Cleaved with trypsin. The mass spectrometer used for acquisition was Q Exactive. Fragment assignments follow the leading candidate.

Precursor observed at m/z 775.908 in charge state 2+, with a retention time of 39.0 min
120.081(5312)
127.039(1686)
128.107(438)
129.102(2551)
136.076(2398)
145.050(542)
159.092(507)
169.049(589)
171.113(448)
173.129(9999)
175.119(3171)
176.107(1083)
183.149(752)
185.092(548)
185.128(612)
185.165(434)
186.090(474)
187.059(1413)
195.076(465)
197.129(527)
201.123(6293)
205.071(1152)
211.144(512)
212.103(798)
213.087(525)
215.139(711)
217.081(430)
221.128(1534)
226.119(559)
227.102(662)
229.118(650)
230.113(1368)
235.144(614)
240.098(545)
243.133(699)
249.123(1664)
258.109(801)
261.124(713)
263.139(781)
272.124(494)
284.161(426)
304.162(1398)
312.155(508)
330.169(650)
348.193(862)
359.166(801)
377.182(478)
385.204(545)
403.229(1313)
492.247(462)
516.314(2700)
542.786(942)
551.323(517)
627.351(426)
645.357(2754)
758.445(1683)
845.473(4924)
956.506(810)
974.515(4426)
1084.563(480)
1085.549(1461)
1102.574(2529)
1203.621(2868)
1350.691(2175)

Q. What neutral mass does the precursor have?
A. In daltons, 1549.801, from (m/z − 1.00728) × 2.

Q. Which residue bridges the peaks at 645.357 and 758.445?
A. gap=113.088; residue=leucine or isoleucine (L/I); residue mass=113.084

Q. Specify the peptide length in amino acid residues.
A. It has 13 residues.

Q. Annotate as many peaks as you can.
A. y1 at 175.119 | y2 at 304.162 | y3 at 403.229 | y4 at 516.314 | y5 at 645.357 | y6 at 758.445 | y7 at 845.473 | y8 at 974.515 | y9 at 1102.574 | y10 at 1203.621 | y11 at 1350.691 | b2 at 201.123 | b3 at 348.193 | y5-H2O at 627.351 | y8-H2O at 956.506 | y9-H2O at 1084.563 | y9-NH3 at 1085.549 | y9-H2O^2 at 542.786 | a2 at 173.129 | int. TQ-H2O at 212.103 | int. IE-CO at 215.139 | int. ES at 217.081 | int. FT-CO at 221.128 | int. VE at 229.118 | int. TQ at 230.113 | int. QE-H2O at 240.098 | int. IE at 243.133 | int. FT at 249.123 | int. QE at 258.109 | int. FTQ at 377.182 | imm F at 120.081

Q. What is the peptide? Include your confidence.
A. TVFTQESIELVER (99%)